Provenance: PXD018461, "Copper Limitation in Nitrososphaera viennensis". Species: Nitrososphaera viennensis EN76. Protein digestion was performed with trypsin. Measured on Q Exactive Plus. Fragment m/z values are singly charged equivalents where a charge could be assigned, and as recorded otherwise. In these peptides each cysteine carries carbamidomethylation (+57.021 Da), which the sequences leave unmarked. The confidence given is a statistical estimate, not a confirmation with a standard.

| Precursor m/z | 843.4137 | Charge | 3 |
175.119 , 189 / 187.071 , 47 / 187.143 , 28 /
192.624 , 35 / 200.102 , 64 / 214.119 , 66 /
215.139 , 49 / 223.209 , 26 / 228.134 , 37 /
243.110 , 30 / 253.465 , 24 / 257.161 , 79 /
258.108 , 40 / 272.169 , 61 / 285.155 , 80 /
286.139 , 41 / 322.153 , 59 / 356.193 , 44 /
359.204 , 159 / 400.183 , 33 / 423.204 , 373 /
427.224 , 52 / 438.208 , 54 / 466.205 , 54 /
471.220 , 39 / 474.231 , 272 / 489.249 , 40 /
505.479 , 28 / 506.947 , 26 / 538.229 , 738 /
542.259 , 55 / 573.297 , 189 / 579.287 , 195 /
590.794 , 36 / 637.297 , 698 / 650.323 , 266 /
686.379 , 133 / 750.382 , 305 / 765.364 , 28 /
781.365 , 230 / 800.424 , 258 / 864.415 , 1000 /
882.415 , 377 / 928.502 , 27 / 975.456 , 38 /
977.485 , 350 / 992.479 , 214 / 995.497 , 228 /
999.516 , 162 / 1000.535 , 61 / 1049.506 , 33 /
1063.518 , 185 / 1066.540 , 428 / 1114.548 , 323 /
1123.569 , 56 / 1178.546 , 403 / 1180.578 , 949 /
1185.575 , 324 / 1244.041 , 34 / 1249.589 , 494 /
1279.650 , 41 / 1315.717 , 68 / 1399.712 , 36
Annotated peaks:
m/z 175.119: y(1)
m/z 322.153: y(2)
m/z 423.204: y(3)
m/z 538.229: y(4)
m/z 637.297: y(5)
m/z 750.382: y(6)
m/z 864.415: y(7)
m/z 992.479: y(8)
m/z 1063.518: y(9)
m/z 1178.546: y(10)
m/z 1249.589: y(11)
m/z 466.205: b(4)
m/z 579.287: b(5)
m/z 650.323: b(6)
m/z 781.365: b(7)
m/z 882.415: b(8)
m/z 995.497: b(9)
m/z 1066.540: b(10)
m/z 1123.569: b(11)
m/z 1180.578: b(12)
m/z 590.794: b(12)^2+
m/z 1279.650: b(13)
m/z 359.204: y(3)-CH4SO
m/z 474.231: y(4)-CH4SO
m/z 573.297: y(5)-CH4SO
m/z 686.379: y(6)-CH4SO
m/z 800.424: y(7)-CH4SO
m/z 999.516: y(9)-CH4SO
m/z 1114.548: y(10)-CH4SO
m/z 977.485: b(9)-H2O
m/z 489.249: b(9)-H2O^2+
m/z 1049.506: b(10)-NH3
m/z 438.208: a(4)
m/z 187.071: int AD
m/z 187.143: int TI-CO
m/z 200.102: int AQ
m/z 214.119: int GGV
m/z 215.139: int TI
m/z 228.134: int NL
m/z 243.110: int QN
m/z 258.108: int ADA
m/z 285.155: int AGGV
m/z 286.139: int VAD
m/z 356.193: int QNL
Best hit: VDNHLAMTIAGGVADAQNLVDTM(ox)R, almost certain
PTMs: oxidation on M23
Monoisotopic mass: 2527.2159 Da
Precursor error: +1.3 ppm
Intensity explained: 90%
Protein: Proteasome subunit beta (psmB2, A0A060HI51)